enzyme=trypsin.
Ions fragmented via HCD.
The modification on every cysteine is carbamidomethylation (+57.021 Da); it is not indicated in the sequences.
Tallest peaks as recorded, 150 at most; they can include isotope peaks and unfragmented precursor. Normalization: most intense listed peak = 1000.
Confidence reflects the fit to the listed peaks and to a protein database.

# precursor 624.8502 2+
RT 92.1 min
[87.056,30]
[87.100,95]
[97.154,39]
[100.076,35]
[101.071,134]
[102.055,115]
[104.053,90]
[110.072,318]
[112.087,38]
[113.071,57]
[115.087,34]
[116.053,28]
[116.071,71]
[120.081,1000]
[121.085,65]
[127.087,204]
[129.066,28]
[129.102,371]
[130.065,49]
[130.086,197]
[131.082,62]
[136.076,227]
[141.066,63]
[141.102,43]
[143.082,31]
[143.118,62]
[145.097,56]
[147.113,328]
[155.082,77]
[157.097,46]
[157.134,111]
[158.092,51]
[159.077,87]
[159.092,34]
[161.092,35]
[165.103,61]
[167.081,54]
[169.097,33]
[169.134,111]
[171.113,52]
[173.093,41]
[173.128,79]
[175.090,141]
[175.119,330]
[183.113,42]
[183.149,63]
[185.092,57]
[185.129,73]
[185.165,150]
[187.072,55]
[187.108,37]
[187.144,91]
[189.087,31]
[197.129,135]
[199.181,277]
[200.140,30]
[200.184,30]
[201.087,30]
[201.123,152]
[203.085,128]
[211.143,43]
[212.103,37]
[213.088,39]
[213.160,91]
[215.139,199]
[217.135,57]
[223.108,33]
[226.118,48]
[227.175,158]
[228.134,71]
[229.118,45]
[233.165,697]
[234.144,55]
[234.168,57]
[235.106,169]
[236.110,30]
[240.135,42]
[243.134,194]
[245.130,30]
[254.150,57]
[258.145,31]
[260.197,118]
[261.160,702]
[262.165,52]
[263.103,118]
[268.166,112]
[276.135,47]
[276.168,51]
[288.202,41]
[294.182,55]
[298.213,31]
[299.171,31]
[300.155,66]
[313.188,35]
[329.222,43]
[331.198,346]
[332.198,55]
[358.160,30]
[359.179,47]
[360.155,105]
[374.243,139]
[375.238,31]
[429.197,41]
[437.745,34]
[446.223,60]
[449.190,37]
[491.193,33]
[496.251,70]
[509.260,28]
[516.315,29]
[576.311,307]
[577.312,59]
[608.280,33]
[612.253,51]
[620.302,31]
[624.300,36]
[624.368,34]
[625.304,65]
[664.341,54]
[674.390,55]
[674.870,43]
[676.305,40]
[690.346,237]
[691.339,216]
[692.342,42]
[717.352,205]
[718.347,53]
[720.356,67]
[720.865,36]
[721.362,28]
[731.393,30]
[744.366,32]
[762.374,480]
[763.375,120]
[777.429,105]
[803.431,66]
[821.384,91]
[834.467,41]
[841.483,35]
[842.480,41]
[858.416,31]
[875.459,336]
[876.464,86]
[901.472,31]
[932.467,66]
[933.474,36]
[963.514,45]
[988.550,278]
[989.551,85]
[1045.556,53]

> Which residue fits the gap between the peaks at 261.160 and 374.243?
The residue mass of leucine or isoleucine (L/I) is 113.084, which matches the gap of 113.083.

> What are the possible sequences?
FLLLADSNTVR
How sure: secure, 99%
Runners-up: none found

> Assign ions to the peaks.
87.056  imm. N
112.087  imm. R-NH3
120.081  imm. F
121.085  imm. F isotope
158.092  y1-NH3
175.119  y1
233.165  a2
234.168  a2 isotope
261.160  b2
262.165  b2 isotope
298.213  int. LLA
374.243  b3
375.238  y3
576.311  y5
577.312  y5 isotope
691.339  y6
692.342  y6 isotope
744.366  y7-H2O
762.374  y7
763.375  y7 isotope
875.459  y8
876.464  y8 isotope
988.550  y9
989.551  y9 isotope
Probable second peptide in the scan: ADIEMPFDPSK (2+, m/z 625.30): y1 147.113, b2 187.072, y2 234.144, b3 300.155, y3 331.198, b4 429.197, y4 446.223, y6 690.346, y7 821.384